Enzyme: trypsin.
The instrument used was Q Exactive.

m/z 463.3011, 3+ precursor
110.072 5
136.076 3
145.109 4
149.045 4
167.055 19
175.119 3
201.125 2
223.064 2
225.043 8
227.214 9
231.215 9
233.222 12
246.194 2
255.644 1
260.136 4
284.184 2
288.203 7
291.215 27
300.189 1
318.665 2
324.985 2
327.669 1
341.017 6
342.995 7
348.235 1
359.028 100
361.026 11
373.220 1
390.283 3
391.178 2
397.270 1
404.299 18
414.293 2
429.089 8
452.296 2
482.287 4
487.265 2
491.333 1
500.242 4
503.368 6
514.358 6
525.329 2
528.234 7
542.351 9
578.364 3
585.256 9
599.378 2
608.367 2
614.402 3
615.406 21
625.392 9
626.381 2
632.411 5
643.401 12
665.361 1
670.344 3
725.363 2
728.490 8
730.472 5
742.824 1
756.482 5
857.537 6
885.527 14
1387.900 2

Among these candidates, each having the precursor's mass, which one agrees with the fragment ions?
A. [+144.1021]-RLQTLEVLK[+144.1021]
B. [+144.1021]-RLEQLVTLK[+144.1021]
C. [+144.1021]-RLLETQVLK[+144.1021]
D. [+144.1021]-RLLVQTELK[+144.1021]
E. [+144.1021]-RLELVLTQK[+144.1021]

Answer A: [+144.1021]-RLQTLEVLK[+144.1021]. How many b and y ions does each candidate match? 9 for A, 3 for B, 5 for C, 3 for D and 2 for E.

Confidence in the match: confident
Identified fragments: 291.22 -> y(1), 404.30 -> y(2), 503.37 -> y(3), 632.41 -> y(4), 414.29 -> b(2), 542.35 -> b(3), 643.40 -> b(4), 756.48 -> b(5), 885.53 -> b(6), 614.40 -> y(4)-H2O, 397.27 -> b(2)-NH3, 525.33 -> b(3)-NH3, 625.39 -> b(4)-H2O, 514.36 -> a(3), 615.41 -> a(4), 728.49 -> a(5), 857.54 -> a(6), 145.11 -> intact tag
Another precursor seems to contribute: [+144.1021]-DMHGLLSTVK[+144.1021]/3 at m/z 463.60, with 390.28 -> y(2), 391.18 -> b(2), 491.33 -> y(3), 528.23 -> b(3), 578.36 -> y(4), 585.26 -> b(4)